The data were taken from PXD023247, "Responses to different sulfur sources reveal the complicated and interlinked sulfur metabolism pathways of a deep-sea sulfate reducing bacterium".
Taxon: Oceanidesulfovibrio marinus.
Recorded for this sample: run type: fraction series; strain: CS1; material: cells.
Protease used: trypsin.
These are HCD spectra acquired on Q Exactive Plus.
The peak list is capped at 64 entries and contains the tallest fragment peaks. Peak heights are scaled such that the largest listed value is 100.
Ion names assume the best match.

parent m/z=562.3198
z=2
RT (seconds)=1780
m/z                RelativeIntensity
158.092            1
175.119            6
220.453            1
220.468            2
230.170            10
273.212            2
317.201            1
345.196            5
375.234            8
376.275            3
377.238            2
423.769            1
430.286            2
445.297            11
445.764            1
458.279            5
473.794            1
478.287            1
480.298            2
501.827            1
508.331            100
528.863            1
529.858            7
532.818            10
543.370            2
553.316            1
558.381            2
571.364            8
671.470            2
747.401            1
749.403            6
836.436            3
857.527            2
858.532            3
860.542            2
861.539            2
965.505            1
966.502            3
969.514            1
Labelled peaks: 175.12 [y1 +R], 375.23 [y3 +SI], 747.40 [y7], 377.24 [b1 +[TMT6plex]-F], 478.29 [b2 +T], 749.40 [b5 +VGD], 836.44 [b6 +S], 158.09 [y1-NH3], 553.32 [p-H2O²⁺], 230.17 [cleaved tag]
Candidate: [TMT6plex]-FTVGDSIR
Chance of being right: 0.90
Modified residues: a TMT 6/10/11-plex tag on the N-terminus
Elemental formula: C47[13C]4H83N12[15N]O15
Monoisotopic mass: 1122.6236 Da
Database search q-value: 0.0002
Protein: Uncharacterized protein (DQK91_06345, A0A6P1ZM60)
Position in protein: 211-218
Neutral mass: 1122.625 Da